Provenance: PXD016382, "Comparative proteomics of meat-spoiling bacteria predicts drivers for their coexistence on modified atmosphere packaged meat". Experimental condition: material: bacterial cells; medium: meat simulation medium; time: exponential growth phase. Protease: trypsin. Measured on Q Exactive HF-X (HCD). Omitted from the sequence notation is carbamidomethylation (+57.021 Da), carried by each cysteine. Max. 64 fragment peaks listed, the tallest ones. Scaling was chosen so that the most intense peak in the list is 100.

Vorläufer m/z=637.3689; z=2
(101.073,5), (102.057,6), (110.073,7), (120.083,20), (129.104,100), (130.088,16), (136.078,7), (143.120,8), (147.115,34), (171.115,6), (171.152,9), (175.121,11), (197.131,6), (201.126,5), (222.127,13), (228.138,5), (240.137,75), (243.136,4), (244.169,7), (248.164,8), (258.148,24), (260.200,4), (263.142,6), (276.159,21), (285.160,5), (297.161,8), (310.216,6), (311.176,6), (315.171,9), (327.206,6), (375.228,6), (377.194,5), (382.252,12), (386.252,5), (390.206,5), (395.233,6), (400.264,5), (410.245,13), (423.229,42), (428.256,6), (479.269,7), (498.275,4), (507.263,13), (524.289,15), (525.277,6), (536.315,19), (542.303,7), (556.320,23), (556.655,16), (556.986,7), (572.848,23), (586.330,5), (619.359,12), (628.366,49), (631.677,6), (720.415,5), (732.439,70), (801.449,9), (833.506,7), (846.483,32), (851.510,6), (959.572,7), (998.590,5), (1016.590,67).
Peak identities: y1 +K (147.115), y2 +E (276.159), y3 +F (423.229), y4 +I (536.315), y6 +PV (732.439), y7 +N (846.483), y8 +L (959.572), y9 +G (1016.590), y10++ +K (572.848), b2 +EK (258.148), b3 +G (315.171), b4 +L (428.256), b5 +N (542.303), b8 +PVI (851.510), b9 +F (998.590), y1-H2O (129.104), y1-NH3 (130.088), b2-H2O (240.137), b3-H2O (297.161), b4-H2O (410.245), b5-H2O (524.289), b5-NH3 (525.277), b5-NH3++ (263.142), b6-H2O++ (311.176), b7-H2O (720.415), b8-H2O (833.506), a1 (102.057), a4 (400.264), p-H2O++ (628.366), int(GL-CO) (143.120), int(GL) (171.115), int(PV) (197.131), int(LN) (228.138), int(GLN) (285.160), int(PVI) (310.216), int(IFE) (390.206), int(PVIFE) (586.330), imm(F) (120.083)
First choice: EKGLNPVIFEK (firm)
Mods: none
Elemental formula: C59H96N14O17
Monoisotopic mass: 1272.7078 Da
Error: +12.1 ppm
Matched intensity: 78%
Cleavages seen: 9 of 10
Protein match: Flavocytochrome c (RAK27_07835, A0AAW9K2B2)
Taxon: Carnobacterium maltaromaticum